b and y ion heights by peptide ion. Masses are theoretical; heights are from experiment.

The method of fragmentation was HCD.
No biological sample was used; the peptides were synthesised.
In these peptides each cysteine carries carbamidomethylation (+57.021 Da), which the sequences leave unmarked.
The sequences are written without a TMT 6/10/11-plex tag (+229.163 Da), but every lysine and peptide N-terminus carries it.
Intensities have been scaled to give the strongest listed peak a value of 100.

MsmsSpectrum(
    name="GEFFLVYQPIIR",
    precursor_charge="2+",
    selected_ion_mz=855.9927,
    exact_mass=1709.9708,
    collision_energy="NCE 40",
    mz=[175.119,287.192,288.203,416.234,498.340,563.303,710.371,789.462,823.455,888.530,922.524,1001.614,1085.587,1148.683,1295.751],
    intensity=[11,19,12,39,19,35,80,10,100,17,59,8,12,11,8],
    annotation=["y1","b1","y2","b2","y4","b3","b4","y6","b5","y7","b6","y8","b7","y9","y10"]
)

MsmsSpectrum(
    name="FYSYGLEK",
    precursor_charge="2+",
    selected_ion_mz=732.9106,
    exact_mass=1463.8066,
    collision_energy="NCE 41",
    mz=[376.276,377.239,505.318,540.302,618.402,627.334,675.424,790.397,838.487,847.419,925.519,1089.545],
    intensity=[85,100,30,46,21,51,28,11,12,38,19,8],
    annotation=["y1","b1","y2","b2","y3","b3","y4","b4","y5","b5","y6","b7"]
)

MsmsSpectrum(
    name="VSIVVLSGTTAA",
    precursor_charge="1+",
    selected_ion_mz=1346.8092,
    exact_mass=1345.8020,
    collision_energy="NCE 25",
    mz=[329.239,416.271,529.355,620.325,628.423,727.492,840.576,927.608,984.629,1085.677,1186.724,1257.762],
    intensity=[6,4,22,3,54,84,94,60,18,43,30,100],
    annotation=["b1","b2","b3","y7","b4","b5","b6","b7","b8","b9","b10","b11"]
)

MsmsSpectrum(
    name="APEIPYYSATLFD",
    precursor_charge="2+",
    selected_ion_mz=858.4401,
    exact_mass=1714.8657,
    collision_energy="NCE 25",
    mz=[281.113,301.207,394.197,495.245,527.303,566.282,640.387,900.503,1063.566,1076.494,1150.598,1221.635,1322.683,1435.767],
    intensity=[21,6,5,3,8,2,100,50,25,3,5,9,9,4],
    annotation=["y2","b1","y3","y4","b3","y5","b4","b6","b7","y9","b8","b9","b10","b11"]
)

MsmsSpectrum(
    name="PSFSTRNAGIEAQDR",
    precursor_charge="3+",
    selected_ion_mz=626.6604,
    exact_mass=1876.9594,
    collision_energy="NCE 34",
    mz=[175.119,290.146,414.255,418.204,453.256,489.242,510.277,545.796,561.323,565.289,574.307,615.813,618.284,630.849,648.355,659.329,695.370,730.888,731.368,732.863,749.403,776.379,788.390,794.918,852.431,859.427,973.470,1147.606,1389.732],
    intensity=[100,7,15,5,11,39,7,3,19,3,19,3,23,12,20,5,30,8,17,3,9,6,29,6,25,20,24,2,2],
    annotation=["y1","y2","b2","y3","b6++","y4","b7++","b8++","b3","y10++","b9++","y11++","y5","b10++","b4","y12++","b11++","b12++","y6","y13++","b5","y14++","y7","b13++","b14++","y8","y9","b9","b11"]
)